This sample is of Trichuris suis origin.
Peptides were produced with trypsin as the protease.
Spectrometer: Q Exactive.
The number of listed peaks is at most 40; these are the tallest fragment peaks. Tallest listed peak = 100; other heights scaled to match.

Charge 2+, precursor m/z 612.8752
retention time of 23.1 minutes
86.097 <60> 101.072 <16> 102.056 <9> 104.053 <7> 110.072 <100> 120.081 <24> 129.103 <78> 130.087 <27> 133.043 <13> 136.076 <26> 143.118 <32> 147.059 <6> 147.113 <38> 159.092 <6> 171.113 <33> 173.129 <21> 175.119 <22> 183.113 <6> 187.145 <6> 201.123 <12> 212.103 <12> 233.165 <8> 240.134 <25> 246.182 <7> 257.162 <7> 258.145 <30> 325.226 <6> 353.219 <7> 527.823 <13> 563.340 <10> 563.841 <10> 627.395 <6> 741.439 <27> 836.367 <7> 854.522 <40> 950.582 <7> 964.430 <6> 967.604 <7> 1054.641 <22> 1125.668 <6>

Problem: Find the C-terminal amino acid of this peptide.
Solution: It is lysine (K).

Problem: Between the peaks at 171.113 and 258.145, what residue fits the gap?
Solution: Spacing 87.032 -> serine (S), residue mass 87.032.

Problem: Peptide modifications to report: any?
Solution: Negative.

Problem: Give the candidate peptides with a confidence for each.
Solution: VASILNRPVQK
Chance of being right: 0.99

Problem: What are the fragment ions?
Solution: 147.11 -> y1; 627.40 -> y5; 741.44 -> y6; 854.52 -> y7; 967.60 -> y8; 1054.64 -> y9; 527.82 -> y9^2+; 1125.67 -> y10; 563.34 -> y10^2+; 171.11 -> b2; 258.15 -> b3; 950.58 -> b9; 129.10 -> y1-H2O; 130.09 -> y1-NH3; 257.16 -> y2-H2O; 240.13 -> b3-H2O; 353.22 -> b4-H2O; 143.12 -> a2; 173.13 -> SI-CO internal; 183.11 -> SI-H2O internal; 201.12 -> SI internal; 86.10 -> immonium L/I; 101.07 -> immonium Q; 563.84 -> y10^2+ isotope

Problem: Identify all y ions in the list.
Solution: y1, y5, y6, y7, y8, y9 and y10.

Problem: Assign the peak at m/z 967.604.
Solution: The signal at m/z 967.604 is annotated y8: the last 8 residues (ILNRPVQK), charge 1+.